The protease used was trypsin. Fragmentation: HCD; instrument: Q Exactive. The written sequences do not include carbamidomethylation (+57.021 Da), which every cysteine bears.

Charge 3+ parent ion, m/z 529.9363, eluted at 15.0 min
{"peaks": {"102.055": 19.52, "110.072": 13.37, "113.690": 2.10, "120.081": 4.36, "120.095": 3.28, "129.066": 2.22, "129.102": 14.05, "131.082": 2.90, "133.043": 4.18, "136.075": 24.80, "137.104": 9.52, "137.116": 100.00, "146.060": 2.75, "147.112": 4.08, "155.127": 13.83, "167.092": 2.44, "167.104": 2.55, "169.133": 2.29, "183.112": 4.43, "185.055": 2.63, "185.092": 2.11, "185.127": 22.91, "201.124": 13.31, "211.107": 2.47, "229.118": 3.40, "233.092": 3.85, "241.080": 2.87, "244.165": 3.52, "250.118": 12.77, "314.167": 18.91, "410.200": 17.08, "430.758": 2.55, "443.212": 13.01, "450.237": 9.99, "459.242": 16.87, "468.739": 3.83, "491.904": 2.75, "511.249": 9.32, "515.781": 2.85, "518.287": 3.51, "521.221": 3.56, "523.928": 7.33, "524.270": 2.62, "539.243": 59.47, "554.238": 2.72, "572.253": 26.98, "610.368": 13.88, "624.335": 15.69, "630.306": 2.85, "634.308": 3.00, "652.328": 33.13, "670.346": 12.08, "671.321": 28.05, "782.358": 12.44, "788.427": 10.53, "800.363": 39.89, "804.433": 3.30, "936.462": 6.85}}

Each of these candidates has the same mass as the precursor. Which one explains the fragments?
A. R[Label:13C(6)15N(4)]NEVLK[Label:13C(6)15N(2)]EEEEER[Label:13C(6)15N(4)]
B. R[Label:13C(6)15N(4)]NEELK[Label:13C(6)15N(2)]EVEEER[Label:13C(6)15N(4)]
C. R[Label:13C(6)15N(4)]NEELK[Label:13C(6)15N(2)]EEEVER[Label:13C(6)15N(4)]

R[Label:13C(6)15N(4)]NEELK[Label:13C(6)15N(2)]EVEEER[Label:13C(6)15N(4)], candidate B. Ion matches (b and y): 5 for A, 13 for B and 11 for C.

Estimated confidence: 0.99
Matched peaks: imm. E at 102.055; y1 at 185.127; int EV-CO at 201.124; int EV-H2O at 211.107; int EV at 229.118; y2 at 314.167; b3 at 410.200; y3 at 443.212; b7-H2O++ at 450.237; b7++ at 459.242; y7++ at 468.739; a4 at 511.249; prec-H2O+++ at 523.928; b4 at 539.243; y4-H2O at 554.238; y4 at 572.253; a5 at 624.335; b5 at 652.328; y5 at 671.321; y6-H2O at 782.358; b6 at 788.427; y6 at 800.363; y7 at 936.462